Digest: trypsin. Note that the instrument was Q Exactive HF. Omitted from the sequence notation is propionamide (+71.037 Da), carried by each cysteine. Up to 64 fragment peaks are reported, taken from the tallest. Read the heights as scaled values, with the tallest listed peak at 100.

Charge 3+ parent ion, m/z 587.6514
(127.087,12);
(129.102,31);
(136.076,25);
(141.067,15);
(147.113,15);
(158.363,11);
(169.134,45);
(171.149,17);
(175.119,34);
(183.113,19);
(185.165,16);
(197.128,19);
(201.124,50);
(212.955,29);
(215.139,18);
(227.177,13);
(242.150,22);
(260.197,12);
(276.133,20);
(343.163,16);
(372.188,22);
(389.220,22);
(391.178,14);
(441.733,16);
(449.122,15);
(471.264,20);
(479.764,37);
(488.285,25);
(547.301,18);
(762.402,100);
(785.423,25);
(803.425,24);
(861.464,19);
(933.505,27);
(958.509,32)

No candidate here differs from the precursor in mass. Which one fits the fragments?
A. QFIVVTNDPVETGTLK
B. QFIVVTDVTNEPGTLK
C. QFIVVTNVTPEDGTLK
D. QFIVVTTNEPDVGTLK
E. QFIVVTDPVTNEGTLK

The answer is QFIVVTDPVTNEGTLK, option E. Matches among the b and y ions: 5 for A, 8 for B, 5 for C, 5 for D and 11 for E.

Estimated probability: 0.99
Annotation: 147.113 = y1 | 260.197 = y2 | 547.301 = y5 | 762.402 = y7 | 861.464 = y8 | 958.509 = y9 | 479.764 = y9^2+ | 276.133 = b2 | 389.220 = b3 | 488.285 = b4 | 803.425 = b7 | 129.102 = y1-18 | 201.124 = y4-17^2+ | 372.188 = b3-17 | 471.264 = b4-17 | 785.423 = b7-18 | 169.134 = internal PV-28 | 197.128 = internal PV | 215.139 = internal TL